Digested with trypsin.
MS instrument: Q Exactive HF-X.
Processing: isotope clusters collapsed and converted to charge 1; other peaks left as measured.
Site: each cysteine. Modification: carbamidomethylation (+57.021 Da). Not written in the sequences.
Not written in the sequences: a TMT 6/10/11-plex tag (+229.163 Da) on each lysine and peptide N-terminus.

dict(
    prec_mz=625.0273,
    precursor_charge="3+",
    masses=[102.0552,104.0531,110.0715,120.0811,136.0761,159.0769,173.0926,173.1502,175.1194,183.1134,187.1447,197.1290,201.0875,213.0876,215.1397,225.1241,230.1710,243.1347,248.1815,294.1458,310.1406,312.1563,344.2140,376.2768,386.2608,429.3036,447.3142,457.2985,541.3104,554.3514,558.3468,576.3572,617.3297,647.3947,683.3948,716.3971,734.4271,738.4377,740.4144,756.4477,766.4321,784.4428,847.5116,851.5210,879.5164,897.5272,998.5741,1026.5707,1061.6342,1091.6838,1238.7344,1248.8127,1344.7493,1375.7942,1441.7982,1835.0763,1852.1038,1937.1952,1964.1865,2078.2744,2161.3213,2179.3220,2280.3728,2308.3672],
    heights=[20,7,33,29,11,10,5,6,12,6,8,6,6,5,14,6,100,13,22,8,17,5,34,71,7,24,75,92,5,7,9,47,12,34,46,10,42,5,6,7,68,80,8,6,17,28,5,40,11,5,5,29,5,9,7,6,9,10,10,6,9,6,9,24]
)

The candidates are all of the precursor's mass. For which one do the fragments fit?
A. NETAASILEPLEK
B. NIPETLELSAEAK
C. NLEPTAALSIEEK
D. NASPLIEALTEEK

B; NIPETLELSAEAK. Tally of matched b and y ions: 2 for A, 13 for B, 5 for C and 2 for D.

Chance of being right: 99%
Interpreted peaks: y1 (376.28) | y2 (447.31) | y3 (576.36) | y4 (647.39) | y5 (734.43) | y6 (847.51) | b1 (344.21) | b2 (457.30) | b3 (554.35) | b4 (683.39) | b5 (784.44) | b6 (897.53) | b7 (1026.57) | y3-18 (558.35) | b5-18 (766.43) | b6-18 (879.52) | a2 (429.30) | a5 (756.45) | a7 (998.57) | internal-SA (159.08) | internal-AE-28 (173.09) | internal-TL-28 (187.14) | internal-TL-18 (197.13) | internal-AE (201.09) | internal-TL (215.14) | internal-LE-18 (225.12) | internal-LE (243.13) | E immonium (102.06) | cleaved tag (230.17)